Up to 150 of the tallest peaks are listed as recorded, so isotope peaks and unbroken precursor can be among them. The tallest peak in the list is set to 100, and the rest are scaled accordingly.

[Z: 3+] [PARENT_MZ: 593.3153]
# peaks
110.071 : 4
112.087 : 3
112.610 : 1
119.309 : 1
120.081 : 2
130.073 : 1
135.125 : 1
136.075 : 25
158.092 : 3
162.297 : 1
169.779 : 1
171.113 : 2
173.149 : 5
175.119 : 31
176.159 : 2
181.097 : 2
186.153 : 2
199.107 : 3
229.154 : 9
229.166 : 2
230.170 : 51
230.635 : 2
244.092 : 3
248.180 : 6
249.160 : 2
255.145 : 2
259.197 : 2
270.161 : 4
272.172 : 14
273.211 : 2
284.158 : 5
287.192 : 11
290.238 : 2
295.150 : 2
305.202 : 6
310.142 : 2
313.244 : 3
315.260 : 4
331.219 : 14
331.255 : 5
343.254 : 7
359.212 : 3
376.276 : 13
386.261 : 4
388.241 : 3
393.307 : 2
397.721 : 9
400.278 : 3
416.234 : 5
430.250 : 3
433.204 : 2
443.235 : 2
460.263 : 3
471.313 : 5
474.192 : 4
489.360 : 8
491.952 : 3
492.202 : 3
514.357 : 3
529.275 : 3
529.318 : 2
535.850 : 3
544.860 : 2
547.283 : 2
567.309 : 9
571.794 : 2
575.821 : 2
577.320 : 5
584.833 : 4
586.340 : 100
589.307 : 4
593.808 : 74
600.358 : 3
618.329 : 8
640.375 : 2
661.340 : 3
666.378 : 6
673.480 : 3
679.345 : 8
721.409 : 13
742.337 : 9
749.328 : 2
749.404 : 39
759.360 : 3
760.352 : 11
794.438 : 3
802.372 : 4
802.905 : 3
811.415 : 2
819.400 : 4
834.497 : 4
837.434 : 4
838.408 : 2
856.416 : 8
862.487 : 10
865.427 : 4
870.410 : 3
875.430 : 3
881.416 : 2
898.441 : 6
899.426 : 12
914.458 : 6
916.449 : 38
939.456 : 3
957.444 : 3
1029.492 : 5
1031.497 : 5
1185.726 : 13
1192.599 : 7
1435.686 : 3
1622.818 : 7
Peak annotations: 112.087 immonium R-NH3 | 136.075 immonium Y | 158.092 y1-NH3 | 171.113 int PT-CO | 175.119 y1 | 181.097 int PT-H2O | 199.107 int PT | 230.170 tag ion | 230.635 y3++ | 244.092 int GAD | 315.260 a1 | 331.219 y2 | 343.254 b1 | 400.278 b2 | 443.235 y3-NH3 | 460.263 y3 | 471.313 b3 | 586.340 b4 | 589.307 y4 | 721.409 a5 | 742.337 int PTEEER | 749.404 b5 | 802.372 y6-NH3 | 819.400 y6 | 834.497 a6 | 862.487 b6 | 898.441 y7-H2O | 899.426 y7-NH3 | 916.449 y7 | 1192.599 y9 | 1435.686 y12
First choice: [+229.1629]-IGADYIPTEEERR
ID confidence: firm
Modifications: a TMT 6/10/11-plex tag on the N-terminus
Elemental formula: C74[13C]4H125N20[15N]O26
Monoisotopic mass: 1776.9209 Da
Share of listed intensity explained: 51%
Backbone bonds with an ion: 11 of 12
Protein match: OCIA domain-containing protein 1 (OCIAD1, A0A8C0SG06)
Specificity: one end was not made by the enzyme

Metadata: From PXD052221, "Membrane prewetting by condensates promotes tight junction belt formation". The sample was sourced from Canis lupus familiaris. The sample: strain: MDCK-II. The digestion used trypsin. Acquired on Orbitrap Fusion Lumos.